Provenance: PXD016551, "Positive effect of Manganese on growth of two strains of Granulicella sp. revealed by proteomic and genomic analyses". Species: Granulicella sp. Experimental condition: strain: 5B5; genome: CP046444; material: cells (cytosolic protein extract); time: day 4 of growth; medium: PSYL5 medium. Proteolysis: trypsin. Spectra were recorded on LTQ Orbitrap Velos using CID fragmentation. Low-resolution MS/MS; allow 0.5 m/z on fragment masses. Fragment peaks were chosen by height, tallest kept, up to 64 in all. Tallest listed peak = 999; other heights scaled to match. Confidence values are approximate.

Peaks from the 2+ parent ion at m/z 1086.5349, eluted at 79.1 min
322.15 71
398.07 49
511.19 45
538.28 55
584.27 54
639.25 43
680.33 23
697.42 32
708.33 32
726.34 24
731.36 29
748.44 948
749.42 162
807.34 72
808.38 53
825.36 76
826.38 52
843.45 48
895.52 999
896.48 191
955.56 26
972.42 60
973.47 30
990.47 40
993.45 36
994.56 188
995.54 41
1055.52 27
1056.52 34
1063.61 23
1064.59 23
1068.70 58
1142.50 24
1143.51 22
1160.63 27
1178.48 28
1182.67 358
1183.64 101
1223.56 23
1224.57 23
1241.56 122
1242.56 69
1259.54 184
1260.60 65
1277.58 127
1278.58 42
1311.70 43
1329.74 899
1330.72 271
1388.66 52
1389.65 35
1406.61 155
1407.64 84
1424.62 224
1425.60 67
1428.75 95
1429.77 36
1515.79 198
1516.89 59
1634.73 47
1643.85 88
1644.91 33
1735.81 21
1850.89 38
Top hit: EDNGLQSVFTSVFPITDFR
Confidence in the match: 0.99
Modified residues: none
Elemental formula: C98H146N24O32
Mass error: +0.8 ppm
Cleavages seen: 11 of 18
Precursor neutral mass: 2171.055 Da
Order not fixed by the main ion series: E1-L5, T10-S11, P14-I15, F18-R19
Ion assignments:
322.15 71 y_2
398.07 49 b_4-H2O
511.19 45 b_5-H2O
538.28 55 y_4
584.27 54 none
639.25 43 b_6-H2O
680.33 23 none
697.42 32 none
708.33 32 none
726.34 24 b_7-H2O
731.36 29 y_6-NH3
748.44 948 y_6
749.42 162 y_6 M+1
807.34 72 none
808.38 53 none
825.36 76 b_8-H2O
826.38 52 none
843.45 48 b_8
895.52 999 y_7
896.48 191 y_7 M+1
955.56 26 none
972.42 60 b_9-H2O
973.47 30 none
990.47 40 b_9
993.45 36 none
994.56 188 y_8
995.54 41 y_8 M+1
1055.52 27 none
1056.52 34 none
1063.61 23 none
1064.59 23 none
1068.70 58 none
1142.50 24 none
1143.51 22 none
1160.63 27 b_11-H2O
1178.48 28 b_11
1182.67 358 y_10
1183.64 101 y_10 M+1
1223.56 23 none
1224.57 23 none
1241.56 122 none
1242.56 69 none
1259.54 184 b_12-H2O
1260.60 65 none
1277.58 127 b_12
1278.58 42 b_12 M+1
1311.70 43 y_11-H2O
1329.74 899 y_11
1330.72 271 y_11 M+1
1388.66 52 none
1389.65 35 none
1406.61 155 b_13-H2O
1407.64 84 none
1424.62 224 b_13
1425.60 67 b_13 M+1
1428.75 95 y_12
1429.77 36 y_12 M+1
1515.79 198 y_13
1516.89 59 y_13 M+1
1634.73 47 b_15
1643.85 88 y_14
1644.91 33 y_14 M+1
1735.81 21 b_16
1850.89 38 b_17